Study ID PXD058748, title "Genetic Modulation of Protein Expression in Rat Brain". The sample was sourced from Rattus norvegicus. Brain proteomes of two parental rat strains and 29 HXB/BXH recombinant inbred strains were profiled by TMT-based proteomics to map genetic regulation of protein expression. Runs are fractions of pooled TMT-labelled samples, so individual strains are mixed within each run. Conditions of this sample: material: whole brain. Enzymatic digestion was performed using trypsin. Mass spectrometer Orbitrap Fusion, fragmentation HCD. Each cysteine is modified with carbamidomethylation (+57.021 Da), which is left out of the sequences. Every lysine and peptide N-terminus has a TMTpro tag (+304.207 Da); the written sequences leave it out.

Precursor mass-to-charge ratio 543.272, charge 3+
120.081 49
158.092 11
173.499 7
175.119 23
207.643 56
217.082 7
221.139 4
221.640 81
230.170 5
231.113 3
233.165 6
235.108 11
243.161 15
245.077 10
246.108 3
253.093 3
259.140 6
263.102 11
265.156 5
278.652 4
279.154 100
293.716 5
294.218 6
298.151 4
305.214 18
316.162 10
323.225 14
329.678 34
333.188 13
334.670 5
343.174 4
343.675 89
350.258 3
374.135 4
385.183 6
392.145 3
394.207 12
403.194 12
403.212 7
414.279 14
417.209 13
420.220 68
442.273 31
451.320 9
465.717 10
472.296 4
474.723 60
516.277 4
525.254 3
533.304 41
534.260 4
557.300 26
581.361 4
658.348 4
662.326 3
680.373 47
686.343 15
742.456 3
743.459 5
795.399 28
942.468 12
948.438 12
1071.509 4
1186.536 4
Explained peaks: 175.12 is y1, 333.19 is y3, 420.22 is y4, 533.30 is y5, 680.37 is y6, 795.40 is y7, 942.47 is y8, 1071.51 is y9, 1186.54 is y10, 442.27 is b1, 221.64 is b1^2, 557.30 is b2, 279.15 is b2^2, 686.34 is b3, 343.68 is b3^2, 417.21 is b4^2, 948.44 is b5, 474.72 is b5^2, 158.09 is y1-NH3, 259.14 is y2-NH3, 316.16 is y3-NH3, 403.19 is y4-NH3, 516.28 is y5-NH3, 334.67 is b3-H2O^2, 465.72 is b5-H2O^2, 414.28 is a1, 658.35 is a3, 217.08 is internal-DE-CO, 235.11 is internal-FD-CO, 245.08 is internal-DE, 246.11 is internal-SGT, 263.10 is internal-FD, 374.14 is internal-DEF-H2O, 392.15 is internal-DEF, 120.08 is imm. F, 305.21 is cleaved tag
Candidate sequences:
1. HDEFDFISGTR (secure)
Modifications: only the fixed ones
Calculated monoisotopic mass: 1626.7963 Da
Intensity explained: 78%
Backbone bonds with an ion: 9 of 10
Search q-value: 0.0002
Residues whose order the peaks leave open: G9-T10